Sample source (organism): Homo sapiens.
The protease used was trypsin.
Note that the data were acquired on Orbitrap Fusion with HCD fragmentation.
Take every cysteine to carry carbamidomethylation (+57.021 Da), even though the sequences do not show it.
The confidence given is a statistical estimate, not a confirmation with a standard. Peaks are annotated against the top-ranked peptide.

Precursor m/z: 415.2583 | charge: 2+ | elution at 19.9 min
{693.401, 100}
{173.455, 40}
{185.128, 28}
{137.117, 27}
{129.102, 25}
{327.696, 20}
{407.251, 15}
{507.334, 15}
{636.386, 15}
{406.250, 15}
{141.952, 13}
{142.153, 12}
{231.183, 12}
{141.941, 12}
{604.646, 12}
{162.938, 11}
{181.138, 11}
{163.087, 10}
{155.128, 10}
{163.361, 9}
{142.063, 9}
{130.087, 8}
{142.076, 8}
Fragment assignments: {"y1": 185.13, "precursor-18^2": 406.25, "y4": 507.33, "y5": 636.39, "y6": 693.40}
Possible identities:
1. K(+8.01)GESVK(+8.01)R(+10.01), probability 99%
PTMs: a heavy SILAC label on K1, a heavy SILAC label on K6 and a heavy SILAC label on R7
Elemental formula: C15[13C]18H62N4[15N]8O11
Explained intensity: 39%
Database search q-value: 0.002
From protein: Poly(rC)-binding protein 1 (PCBP1, Q15365)
Organism: Homo sapiens
Precursor neutral mass: 828.502 Da
Residues whose order the peaks leave open: S4-K6